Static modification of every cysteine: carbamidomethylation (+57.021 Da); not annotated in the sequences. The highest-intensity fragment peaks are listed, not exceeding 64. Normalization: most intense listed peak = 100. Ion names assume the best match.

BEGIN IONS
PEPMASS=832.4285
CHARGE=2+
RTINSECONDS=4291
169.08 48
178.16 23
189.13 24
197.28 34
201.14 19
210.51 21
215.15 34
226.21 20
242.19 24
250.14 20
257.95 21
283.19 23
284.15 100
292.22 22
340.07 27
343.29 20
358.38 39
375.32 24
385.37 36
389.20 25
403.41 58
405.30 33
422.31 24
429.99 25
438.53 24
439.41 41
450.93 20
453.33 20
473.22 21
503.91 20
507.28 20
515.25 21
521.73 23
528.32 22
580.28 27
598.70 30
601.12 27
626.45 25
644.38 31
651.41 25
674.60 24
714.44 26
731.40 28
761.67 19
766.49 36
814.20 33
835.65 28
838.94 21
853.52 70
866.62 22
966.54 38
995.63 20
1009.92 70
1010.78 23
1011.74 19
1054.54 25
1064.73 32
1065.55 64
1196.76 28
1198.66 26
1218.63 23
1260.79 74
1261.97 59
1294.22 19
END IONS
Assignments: 651.41 (y5), 766.49 (y6), 853.52 (y7), 966.54 (y8), 1065.55 (y9), 189.13 (b2), 403.41 (b4), 385.37 (b4-H2O), 995.63 (b10-H2O), 375.32 (a4)
Interpretation: STLTPVVISN(+0.98)M(+15.99)DEIK
Certainty: 0.99
PTMs: deamidation on N10 and oxidation on M11
Monoisotopic mass: 1662.8386 Da
Precursor error: +2.3 ppm
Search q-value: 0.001
Measured neutral mass: 1662.842 Da

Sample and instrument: Enzyme: trypsin. Fragmentation = HCD. Fragment tolerance: 0.5 m/z.